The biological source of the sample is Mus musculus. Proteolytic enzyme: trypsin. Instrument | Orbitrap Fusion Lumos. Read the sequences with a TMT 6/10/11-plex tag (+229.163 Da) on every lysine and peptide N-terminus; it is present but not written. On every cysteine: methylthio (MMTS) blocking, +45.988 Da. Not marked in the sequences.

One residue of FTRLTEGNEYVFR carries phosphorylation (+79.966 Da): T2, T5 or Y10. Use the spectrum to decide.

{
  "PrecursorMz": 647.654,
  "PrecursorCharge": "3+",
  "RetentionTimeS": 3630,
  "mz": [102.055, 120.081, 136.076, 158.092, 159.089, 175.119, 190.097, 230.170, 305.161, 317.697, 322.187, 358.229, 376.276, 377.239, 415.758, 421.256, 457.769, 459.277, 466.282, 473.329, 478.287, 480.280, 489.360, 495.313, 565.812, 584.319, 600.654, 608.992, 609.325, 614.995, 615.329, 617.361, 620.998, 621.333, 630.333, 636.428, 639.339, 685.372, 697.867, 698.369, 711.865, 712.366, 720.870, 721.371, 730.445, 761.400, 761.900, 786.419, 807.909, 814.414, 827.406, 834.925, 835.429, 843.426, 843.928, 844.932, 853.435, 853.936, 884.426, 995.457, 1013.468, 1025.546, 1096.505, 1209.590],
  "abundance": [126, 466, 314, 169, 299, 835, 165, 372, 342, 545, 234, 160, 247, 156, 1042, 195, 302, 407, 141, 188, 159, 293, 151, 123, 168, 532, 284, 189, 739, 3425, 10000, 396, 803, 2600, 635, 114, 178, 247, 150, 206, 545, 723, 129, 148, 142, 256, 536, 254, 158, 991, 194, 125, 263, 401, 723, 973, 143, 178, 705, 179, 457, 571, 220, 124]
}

Modified at T5: FTRLT[Phospho]EGNEYVFR. What is seen for b_3++ at 317.697 and b_2+ at 478.287 fits T5 and does not fit T2. The fragment evidence, y_4+ at 584.319, y_7+ at 884.426 and y_8+ at 1013.468, agrees with T5 but not with Y10.

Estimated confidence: confident, 99%
Explained peaks: 614.995 parent-H3PO4+++, 415.758 b_5-H3PO4++, 175.119 y_1+, 712.366 b_10-H3PO4++ isotope, 884.426 y_7+, 630.333 b_9-H3PO4++, 317.697 b_3++, 711.865 b_10-H3PO4++, 584.319 y_4+, 120.081 imm. F, 1013.468 y_8+, 617.361 b_3-NH3+, 230.170 whole tag, 305.161 y_2-NH3+, 136.076 imm. Y, 480.280 b_6-H3PO4++, 761.400 b_11-H3PO4++, 322.187 y_2+, 1096.505 y_9-H3PO4+, 421.256 y_3+, 827.406 y_6+, 995.457 y_8-H2O+, 158.092 y_1-NH3+, 565.812 b_8-H3PO4++, 478.287 b_2+, 377.239 b_1+, 730.445 b_4-NH3+, 102.055 imm. E, 834.925 b_12-H3PO4++, 1209.590 y_10-H3PO4+